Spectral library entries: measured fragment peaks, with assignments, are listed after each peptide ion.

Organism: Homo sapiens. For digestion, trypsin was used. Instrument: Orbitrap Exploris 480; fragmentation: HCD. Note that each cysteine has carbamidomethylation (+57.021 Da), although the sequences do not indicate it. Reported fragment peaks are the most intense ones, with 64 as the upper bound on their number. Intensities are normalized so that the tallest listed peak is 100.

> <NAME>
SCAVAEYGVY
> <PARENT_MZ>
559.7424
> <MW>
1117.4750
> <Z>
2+
110.071: 4.7%
119.049: 3.4%
120.080: 16.0%
123.044: 3.1%
129.102: 11.8% [int(GV-CO)]
133.043: 3.6% [imm(C(cam))]
136.075: 76.4% [imm(Y)]
147.044: 2.9%
157.096: 4.2% [int(GV)]
165.054: 41.2%
165.071: 3.6%
173.128: 4.2%
182.081: 100.0% [y1]
187.143: 3.6%
217.082: 3.3%
221.091: 9.6% [int(YG)]
227.670: 4.2%
228.097: 8.5%
231.097: 5.9%
248.070: 7.8% [b2]
249.123: 7.5%
281.148: 10.1% [y2]
283.144: 10.9%
300.156: 8.4% [int(VAE)]
301.095: 3.5% [b3-H2O]
311.138: 7.2%
319.106: 23.5% [b3]
320.160: 7.7% [y3-H2O]
328.112: 2.9%
331.142: 3.0% [int(CAV)]
346.124: 7.0%
371.191: 3.8% [int(AVAE)]
387.267: 3.0%
390.182: 3.8% [a4]
418.177: 13.8% [b4]
419.174: 3.8%
421.170: 4.0% [int(AEYG)]
429.160: 9.3%
447.169: 5.6%
449.261: 4.9%
471.202: 4.5% [b5-H2O]
488.228: 3.2%
489.210: 7.0% [b5]
492.236: 3.9%
520.241: 3.3%
523.263: 8.0%
524.238: 3.0%
532.259: 3.3%
542.247: 4.4%
586.329: 3.4%
590.260: 2.9% [a6]
600.246: 8.1% [b6-H2O]
618.251: 25.0% [b6]
634.276: 3.1%
636.348: 5.7%
675.274: 4.7%
739.271: 7.1%
767.297: 2.9%
793.324: 3.1%
796.373: 4.9%
810.345: 4.8% [a8]
820.328: 12.1% [b8-H2O]
838.338: 21.2% [b8]
954.445: 5.7%
Assignment confidence: 0.99